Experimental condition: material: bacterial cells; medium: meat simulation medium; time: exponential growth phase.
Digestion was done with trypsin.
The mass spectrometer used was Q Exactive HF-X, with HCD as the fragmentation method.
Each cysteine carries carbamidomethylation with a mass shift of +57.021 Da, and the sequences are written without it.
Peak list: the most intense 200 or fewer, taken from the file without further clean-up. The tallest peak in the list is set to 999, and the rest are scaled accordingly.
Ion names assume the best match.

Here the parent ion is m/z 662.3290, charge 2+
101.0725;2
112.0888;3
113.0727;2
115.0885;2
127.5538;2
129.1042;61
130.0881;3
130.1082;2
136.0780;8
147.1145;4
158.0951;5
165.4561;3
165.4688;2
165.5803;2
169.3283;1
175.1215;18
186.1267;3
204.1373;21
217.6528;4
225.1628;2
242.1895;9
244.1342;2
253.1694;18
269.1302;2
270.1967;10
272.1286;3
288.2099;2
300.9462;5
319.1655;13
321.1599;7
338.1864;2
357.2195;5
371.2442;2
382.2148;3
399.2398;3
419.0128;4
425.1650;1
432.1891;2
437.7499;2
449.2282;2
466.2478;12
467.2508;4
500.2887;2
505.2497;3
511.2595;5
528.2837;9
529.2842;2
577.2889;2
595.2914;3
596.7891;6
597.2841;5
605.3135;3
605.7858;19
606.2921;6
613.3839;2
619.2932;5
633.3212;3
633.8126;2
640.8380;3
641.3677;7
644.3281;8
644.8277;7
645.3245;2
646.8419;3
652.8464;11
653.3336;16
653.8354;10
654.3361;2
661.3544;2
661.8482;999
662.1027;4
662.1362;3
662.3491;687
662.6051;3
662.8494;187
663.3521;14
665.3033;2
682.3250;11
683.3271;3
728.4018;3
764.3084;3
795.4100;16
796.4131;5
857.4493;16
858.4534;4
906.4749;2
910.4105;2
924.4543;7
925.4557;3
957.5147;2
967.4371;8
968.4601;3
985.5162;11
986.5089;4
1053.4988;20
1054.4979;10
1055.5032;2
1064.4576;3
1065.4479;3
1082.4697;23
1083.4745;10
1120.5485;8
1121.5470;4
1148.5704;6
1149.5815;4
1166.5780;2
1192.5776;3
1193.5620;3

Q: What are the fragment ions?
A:
- 147.1145: y1
- 204.1373: y2
- 319.1655: y3
- 505.2497: y4
- 619.2932: y5
- 910.4105: y7
- 967.4371: y8
- 1082.4697: y9
- 605.7858: y10 2+
- 242.1895: b2
- 357.2195: b3
- 129.1042: y1-H2O
- 130.0881: y1-NH3
- 186.1267: y2-H2O
- 1064.4576: y9-H2O
- 1065.4479: y9-NH3
- 596.7891: y10-H2O 2+
- 225.1628: b2-NH3
- 101.0725: immonium Q
- 136.0780: immonium Y
- 130.1082: y1-H2O 13C
- 606.2921: y10 2+ 13C
- 1083.4745: y9 13C

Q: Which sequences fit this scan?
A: LKDGYQNWN(deam)GK
P(correct): 0.99